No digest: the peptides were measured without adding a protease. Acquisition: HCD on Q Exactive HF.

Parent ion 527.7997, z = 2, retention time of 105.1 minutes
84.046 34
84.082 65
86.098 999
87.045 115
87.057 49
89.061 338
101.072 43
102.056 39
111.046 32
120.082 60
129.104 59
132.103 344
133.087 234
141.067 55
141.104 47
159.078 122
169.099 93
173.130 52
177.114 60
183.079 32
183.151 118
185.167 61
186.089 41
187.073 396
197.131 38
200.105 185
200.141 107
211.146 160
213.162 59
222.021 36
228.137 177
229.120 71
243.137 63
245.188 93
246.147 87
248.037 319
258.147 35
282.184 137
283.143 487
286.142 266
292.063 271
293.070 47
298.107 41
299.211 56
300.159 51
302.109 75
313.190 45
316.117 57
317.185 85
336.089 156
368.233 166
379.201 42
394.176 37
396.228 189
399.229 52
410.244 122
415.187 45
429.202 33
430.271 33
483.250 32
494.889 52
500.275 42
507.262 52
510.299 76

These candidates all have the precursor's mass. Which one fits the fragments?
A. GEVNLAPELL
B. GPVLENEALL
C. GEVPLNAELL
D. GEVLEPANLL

D, that is, GEVLEPANLL. Matched b and y ions per candidate: 4 for A, 2 for B, 4 for C and 6 for D.

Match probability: 99%
Peak identities:
| m/z | ion |
|---|---|
| 86.098 | imm L/I |
| 283.143 | int(PAN) |
| 187.073 | b2 |
| 132.103 | y1 |
| 286.142 | b3 |
| 396.228 | int(PANL) |
| 159.078 | a2 |
| 245.188 | y2 |
| 510.299 | y5-NH3 |
| 399.229 | b4 |
| 87.057 | imm N |
| 102.056 | imm E |
| 258.147 | a3 |
| 84.046 | imm E-H2O |
| 430.271 | y4 |